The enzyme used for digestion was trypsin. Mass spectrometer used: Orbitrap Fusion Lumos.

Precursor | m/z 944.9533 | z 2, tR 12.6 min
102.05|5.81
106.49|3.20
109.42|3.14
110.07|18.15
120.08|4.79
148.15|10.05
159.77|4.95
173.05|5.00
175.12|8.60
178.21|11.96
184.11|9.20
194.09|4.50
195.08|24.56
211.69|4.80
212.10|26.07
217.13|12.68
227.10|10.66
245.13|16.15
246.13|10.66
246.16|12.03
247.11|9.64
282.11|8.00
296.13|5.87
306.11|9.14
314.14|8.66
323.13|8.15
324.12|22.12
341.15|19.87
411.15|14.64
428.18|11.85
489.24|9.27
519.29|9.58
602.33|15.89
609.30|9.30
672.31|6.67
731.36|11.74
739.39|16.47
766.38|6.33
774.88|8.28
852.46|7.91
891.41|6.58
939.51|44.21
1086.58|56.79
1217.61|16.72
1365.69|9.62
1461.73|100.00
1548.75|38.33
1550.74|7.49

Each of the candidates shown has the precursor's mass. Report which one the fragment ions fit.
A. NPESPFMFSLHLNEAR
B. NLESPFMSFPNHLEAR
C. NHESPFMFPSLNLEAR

A = NPESPFMFSLHLNEAR. Number of matched b and y ions: 18 for A, 3 for B and 3 for C.

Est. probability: 99%
Explained peaks:
ion	m/z
y1	175.12
y2	246.16
y4	489.24
y5	602.33
y6	739.39
y7	852.46
y8	939.51
y9	1086.58
y10	1217.61
y10++	609.30
y12	1461.73
y12++	731.36
y13	1548.75
y13++	774.88
b2	212.10
b3	341.15
b4	428.18
b6	672.31
y13-NH3++	766.38
b2-H2O	194.09
b2-NH3	195.08
b3-H2O	323.13
b3-NH3	324.12
b4-NH3	411.15
a2	184.11
PF-CO internal	217.13
PE internal	227.10
PF internal	245.13
PES-H2O internal	296.13
PES internal	314.14
immonium E	102.05
immonium H	110.07
immonium F	120.08